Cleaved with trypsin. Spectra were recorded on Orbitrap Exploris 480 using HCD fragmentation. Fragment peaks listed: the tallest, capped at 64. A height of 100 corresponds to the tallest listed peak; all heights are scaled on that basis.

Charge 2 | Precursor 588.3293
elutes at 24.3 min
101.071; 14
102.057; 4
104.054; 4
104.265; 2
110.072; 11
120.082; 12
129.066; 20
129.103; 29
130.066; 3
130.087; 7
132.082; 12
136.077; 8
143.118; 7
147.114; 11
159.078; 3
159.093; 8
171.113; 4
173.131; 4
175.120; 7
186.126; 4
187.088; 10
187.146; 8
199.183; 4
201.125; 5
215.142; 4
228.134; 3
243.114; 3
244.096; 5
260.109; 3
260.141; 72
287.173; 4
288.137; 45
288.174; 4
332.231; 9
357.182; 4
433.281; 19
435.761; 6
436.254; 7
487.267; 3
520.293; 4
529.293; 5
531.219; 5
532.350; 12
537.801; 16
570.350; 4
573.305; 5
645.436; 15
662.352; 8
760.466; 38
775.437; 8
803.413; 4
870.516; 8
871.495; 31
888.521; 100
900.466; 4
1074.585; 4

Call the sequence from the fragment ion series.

The precursor's neutral mass is 1174.644 Da, given m/z 588.3293 and charge 2+.

y ladder, read from the C-terminal end, beginning with water plus a proton (19.018):
y1 147.114: +128.096 = K
y3 332.231: +185.117 = a gap that may be G + K (this step gives no order)
y4 433.281: +101.050 = T
y5 532.350: +99.069 = V
y6 645.436: +113.086 = L/I
y7 760.466: +115.030 = D
y8 888.521: +128.055 = Q
y9 1074.585: +186.064 = W
Beyond the last y ion, up to the whole peptide (MH+): 101.07 = T

b series from the N-terminal end, starting value H+ (1.007):
b2 288.137: +287.130 = a gap that may be M + R, or T + W (this step gives no order)
b4 531.219: +243.082 = a gap that may be D + Q, or E + N, or G + W (this step gives no order)

Combined: TWQDLVT[185.117]K. These steps give only the mass of each gap. L = Leu or Ile.

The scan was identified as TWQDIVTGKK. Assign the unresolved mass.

185.117: GK, 185.116 by calculation
The peptide's calculated mass is 1174.635 Da.

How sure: almost certain
Fragment ions:
y8	888.521
a2	260.141
b2	288.137
y7	760.466
y8-NH3	871.495
y1-H2O	129.103
y4	433.281
y9++	537.801
y6	645.436
immonium Q	101.071
y5	532.350
y1	147.114
y3	332.231
immonium W	159.093
y8-H2O	870.516
y8-NH3++	436.254
y1-NH3	130.087
y8-H2O++	435.761
y9-NH3++	529.293
b4	531.219
internal VT	201.125
internal QD	244.096
internal QDI	357.182
internal TGK	287.173
internal GK	186.126
y9	1074.585
internal VT-CO	173.131
internal TG	159.078